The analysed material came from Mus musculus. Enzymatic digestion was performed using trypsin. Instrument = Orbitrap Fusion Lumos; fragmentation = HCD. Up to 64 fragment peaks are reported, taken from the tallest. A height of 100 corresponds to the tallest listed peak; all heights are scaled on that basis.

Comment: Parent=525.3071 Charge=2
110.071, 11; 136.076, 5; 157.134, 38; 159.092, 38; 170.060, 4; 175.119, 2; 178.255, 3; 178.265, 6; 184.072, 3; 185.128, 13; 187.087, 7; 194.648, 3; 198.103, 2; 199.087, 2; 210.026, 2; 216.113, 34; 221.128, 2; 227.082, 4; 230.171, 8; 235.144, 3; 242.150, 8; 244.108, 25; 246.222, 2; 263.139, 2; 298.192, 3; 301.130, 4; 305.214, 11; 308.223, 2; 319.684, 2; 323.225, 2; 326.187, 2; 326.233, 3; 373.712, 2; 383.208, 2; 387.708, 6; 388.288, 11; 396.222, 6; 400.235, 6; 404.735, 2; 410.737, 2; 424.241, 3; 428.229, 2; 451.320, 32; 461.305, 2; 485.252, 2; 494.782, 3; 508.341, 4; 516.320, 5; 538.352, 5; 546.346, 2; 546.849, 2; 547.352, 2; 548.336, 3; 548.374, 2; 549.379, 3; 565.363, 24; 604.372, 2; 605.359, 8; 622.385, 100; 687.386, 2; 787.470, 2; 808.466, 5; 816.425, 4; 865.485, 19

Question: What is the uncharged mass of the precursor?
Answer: 1048.600 Da, found by subtracting 1.00728 from the m/z and multiplying the difference by 2.

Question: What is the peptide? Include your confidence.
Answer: AIGWGNK[TMTpro]
Confidence: 0.98

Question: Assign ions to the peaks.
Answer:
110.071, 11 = none; 136.076, 5 = none; 157.134, 38 = a2; 159.092, 38 = imm W; 170.060, 4 = none; 175.119, 2 = none; 178.255, 3 = none; 178.265, 6 = none; 184.072, 3 = none; 185.128, 13 = b2; 187.087, 7 = none; 194.648, 3 = none; 198.103, 2 = none; 199.087, 2 = none; 210.026, 2 = none; 216.113, 34 = internal GW-CO; 221.128, 2 = none; 227.082, 4 = none; 230.171, 8 = none; 235.144, 3 = none; 242.150, 8 = b3; 244.108, 25 = internal GW; 246.222, 2 = none; 263.139, 2 = none; 298.192, 3 = none; 301.130, 4 = internal GWG; 305.214, 11 = whole tag; 308.223, 2 = none; 319.684, 2 = none; 323.225, 2 = none; 326.187, 2 = none; 326.233, 3 = none; 373.712, 2 = none; 383.208, 2 = none; 387.708, 6 = none; 388.288, 11 = none; 396.222, 6 = y4-NH3²⁺; 400.235, 6 = a4; 404.735, 2 = y4²⁺; 410.737, 2 = none; 424.241, 3 = none; 428.229, 2 = b4; 451.320, 32 = y1; 461.305, 2 = none; 485.252, 2 = b5; 494.782, 3 = none; 508.341, 4 = none; 516.320, 5 = none; 538.352, 5 = none; 546.346, 2 = none; 546.849, 2 = none; 547.352, 2 = y2-H2O; 548.336, 3 = y2-NH3; 548.374, 2 = none; 549.379, 3 = none; 565.363, 24 = y2; 604.372, 2 = y3-H2O; 605.359, 8 = y3-NH3; 622.385, 100 = y3; 687.386, 2 = none; 787.470, 2 = none; 808.466, 5 = y4; 816.425, 4 = none; 865.485, 19 = y5

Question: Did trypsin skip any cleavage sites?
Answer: None.

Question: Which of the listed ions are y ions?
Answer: y1, y2, y3, y4 and y5.

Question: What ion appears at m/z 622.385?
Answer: The peak at m/z 622.385 is assigned to y3, which represents the last 3 residues (GNK), charge 1+.